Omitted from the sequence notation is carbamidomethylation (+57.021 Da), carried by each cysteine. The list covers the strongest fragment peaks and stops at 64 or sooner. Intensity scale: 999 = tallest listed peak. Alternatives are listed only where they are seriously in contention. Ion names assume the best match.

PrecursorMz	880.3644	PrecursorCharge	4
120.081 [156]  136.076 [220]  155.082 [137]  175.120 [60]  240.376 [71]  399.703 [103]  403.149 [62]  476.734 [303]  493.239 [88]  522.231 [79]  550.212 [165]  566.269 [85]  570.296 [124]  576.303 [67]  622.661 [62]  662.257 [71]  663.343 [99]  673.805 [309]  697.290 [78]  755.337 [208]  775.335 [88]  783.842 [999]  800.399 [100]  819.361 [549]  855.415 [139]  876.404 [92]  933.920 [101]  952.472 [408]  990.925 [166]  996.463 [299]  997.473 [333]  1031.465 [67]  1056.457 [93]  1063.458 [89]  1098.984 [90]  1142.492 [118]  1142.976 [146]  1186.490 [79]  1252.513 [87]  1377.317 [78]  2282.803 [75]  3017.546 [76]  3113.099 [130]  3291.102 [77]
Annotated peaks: 120.081: immonium F; 136.076: immonium Y; 175.120: y(1); 403.149: b(4); 550.212: b(5); 576.303: y(6); 663.343: y(7); 673.805: y(13)^2; 697.290: b(6); 755.337: y(14)^2; 775.335: y(15)-NH3^2; 783.842: y(15)^2; 800.399: y(8); 819.361: y(16)^2; 990.925: y(19)^2; 1098.984: y(21)^2; 1142.492: y(22)^2; 1252.513: y(24)^2
Possible peptides:
1. ASEDFFGSSSGYSSEDDLAGYTDSDQHSSGSGLR [probable, 90%]
Mods: none; Elemental formula: C145H208N40O63; Monoisotopic mass: 3517.4302 Da; Error: -0.5 ppm; Explained intensity: 52%; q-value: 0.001; Observed mass: 3517.428 Da; Residues whose order the peaks leave open: A1-D4, G7-S10, G11-Y12, S14-E15, D16-L18, T22-Q26, S29-L33

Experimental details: The sample comes from Rattus norvegicus. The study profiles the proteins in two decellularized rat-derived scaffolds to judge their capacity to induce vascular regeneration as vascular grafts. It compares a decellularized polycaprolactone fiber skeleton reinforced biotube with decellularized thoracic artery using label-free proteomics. Recorded for this sample: material: decellularized polycaprolactone fiber reinforced biotube. The peptides result from digestion with trypsin. The mass spectrometer used was Orbitrap Fusion, with HCD as the fragmentation method.